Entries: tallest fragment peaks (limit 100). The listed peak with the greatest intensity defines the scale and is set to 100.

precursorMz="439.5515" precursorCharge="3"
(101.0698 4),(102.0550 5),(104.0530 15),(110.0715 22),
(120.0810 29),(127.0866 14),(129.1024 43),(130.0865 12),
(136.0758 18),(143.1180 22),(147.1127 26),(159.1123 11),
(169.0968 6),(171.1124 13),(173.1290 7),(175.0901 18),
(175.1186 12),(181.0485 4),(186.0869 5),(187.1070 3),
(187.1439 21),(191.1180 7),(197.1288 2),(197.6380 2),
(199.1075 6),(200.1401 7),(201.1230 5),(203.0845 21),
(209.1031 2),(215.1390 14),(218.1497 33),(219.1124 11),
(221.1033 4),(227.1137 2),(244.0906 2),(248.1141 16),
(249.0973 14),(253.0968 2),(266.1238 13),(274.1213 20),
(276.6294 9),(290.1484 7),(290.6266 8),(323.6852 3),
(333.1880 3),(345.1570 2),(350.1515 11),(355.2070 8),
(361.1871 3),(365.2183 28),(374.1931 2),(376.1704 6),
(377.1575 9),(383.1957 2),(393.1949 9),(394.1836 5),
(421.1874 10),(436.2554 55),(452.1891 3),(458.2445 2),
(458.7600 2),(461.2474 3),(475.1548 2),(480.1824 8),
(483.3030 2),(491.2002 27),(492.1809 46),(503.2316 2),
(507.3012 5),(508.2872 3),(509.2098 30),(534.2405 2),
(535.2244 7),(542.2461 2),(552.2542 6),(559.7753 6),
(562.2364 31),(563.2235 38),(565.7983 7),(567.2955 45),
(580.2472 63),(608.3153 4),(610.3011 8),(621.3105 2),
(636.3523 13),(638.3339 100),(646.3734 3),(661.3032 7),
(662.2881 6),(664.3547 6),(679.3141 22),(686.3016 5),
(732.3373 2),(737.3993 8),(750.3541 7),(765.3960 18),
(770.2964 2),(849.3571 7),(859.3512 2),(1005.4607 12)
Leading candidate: QHQDAVAMAFAK (99%)
Calculated monoisotopic mass: 1315.6343 Da | Error: -1.2 ppm | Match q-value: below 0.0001 | Protein: Importin N-terminal domain-containing protein (SMACR_03526, A0A8S9A677) | Position in protein: 176-187 | Species: Sordaria macrospora
Peak assignments:
  101.0698 a1
  104.0530 Imm-M
  110.0715 Imm-H
  120.0810 Imm-F
  129.1024 y1-H2O
  130.0865 y1-NH3
  143.1180 int. AV-CO
  147.1127 y1
  171.1124 int. AV
  175.0901 int. AM-CO
  191.1180 int. AF-CO
  200.1401 y2-H2O
  201.1230 y2-NH3
  203.0845 int. AM
  218.1497 y2
  219.1124 int. AF
  244.0906 int. QD
  248.1141 b2-H2O
  249.0973 b2-NH3
  266.1238 b2
  274.1213 int. AMA
  290.1484 int. AFA
  290.6266 b5^2
  350.1515 int. MAF
  365.2183 y3
  376.1704 b3-H2O
  377.1575 b3-NH3
  394.1836 b3
  421.1874 int. AMAF
  436.2554 y4
  452.1891 int. HQDA
  491.2002 b4-H2O
  492.1809 b4-NH3
  509.2098 b4
  552.2542 a5
  562.2364 b5-H2O
  563.2235 b5-NH3
  567.2955 y5
  580.2472 b5
  621.3105 y6-NH3
  638.3339 y6
  661.3032 b6-H2O
  662.2881 b6-NH3
  679.3141 b6
  732.3373 b7-H2O
  737.3993 y7
  750.3541 b7

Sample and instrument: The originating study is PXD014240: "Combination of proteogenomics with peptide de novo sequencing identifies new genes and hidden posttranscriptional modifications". Derived from Sordaria macrospora. Sample conditions: strain: R19027 (wild type); genotype: wild type; genome: PRJNA391581; material: mycelium; time: 7 days; medium: BMM liquid medium; method: trypsin digestion, pH 8. The digesting enzyme was trypsin.